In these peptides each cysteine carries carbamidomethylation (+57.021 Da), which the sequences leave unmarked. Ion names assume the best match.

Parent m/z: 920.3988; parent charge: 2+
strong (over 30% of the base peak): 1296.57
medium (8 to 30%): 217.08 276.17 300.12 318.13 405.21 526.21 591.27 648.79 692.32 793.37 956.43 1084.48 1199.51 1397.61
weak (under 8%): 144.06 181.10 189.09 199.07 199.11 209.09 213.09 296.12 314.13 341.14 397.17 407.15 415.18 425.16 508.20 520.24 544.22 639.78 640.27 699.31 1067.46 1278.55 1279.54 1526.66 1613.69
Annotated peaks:
mz,ion
276.17,y2 +TR
405.21,y3 +E
520.24,y4 +D
591.27,y5 +A
692.32,y6 +T
793.37,y7 +T
956.43,y8 +Y
1084.48,y9 +Q
1199.51,y10 +D
1296.57,y11 +P
648.79,y11(2+)
1397.61,y12 +T
699.31,y12(2+)
1526.66,y13 +E
1613.69,y14 +S
314.13,b3 +EPS
544.22,b5 +ET
1067.46,y9-NH3
1278.55,y11-H2O
1279.54,y11-NH3
639.78,y11-H2O(2+)
640.27,y11-NH3(2+)
209.09,b2-H2O
296.12,b3-H2O
425.16,b4-H2O
526.21,b5-H2O
199.11,a2
189.09,internal SE-CO
199.07,internal SE-H2O
213.09,internal PD
217.08,internal SE
300.12,internal SET-H2O
318.13,internal SET
341.14,internal PDQ
407.15,internal DQY
415.18,internal PSET
508.20,internal DQYT
Top hit: EPSETPDQYTTADETR, 99%
Modifications: none | Calculated monoisotopic mass: 1838.7806 Da | Intensity explained: 96% | Bond coverage: 13 of 15 | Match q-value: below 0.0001 | Protein's organism: Canis lupus | Neutral mass: 1838.783 Da | Order not fixed by the main ion series: E1-P2, T15-R16

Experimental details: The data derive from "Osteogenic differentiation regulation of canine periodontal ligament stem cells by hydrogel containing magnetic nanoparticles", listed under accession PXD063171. The material is from Canis lupus lupus. Recorded for this sample: material: periodontal ligament stem cells. The proteins had been digested by trypsin. Tandem mass spectra were obtained on Q Exactive.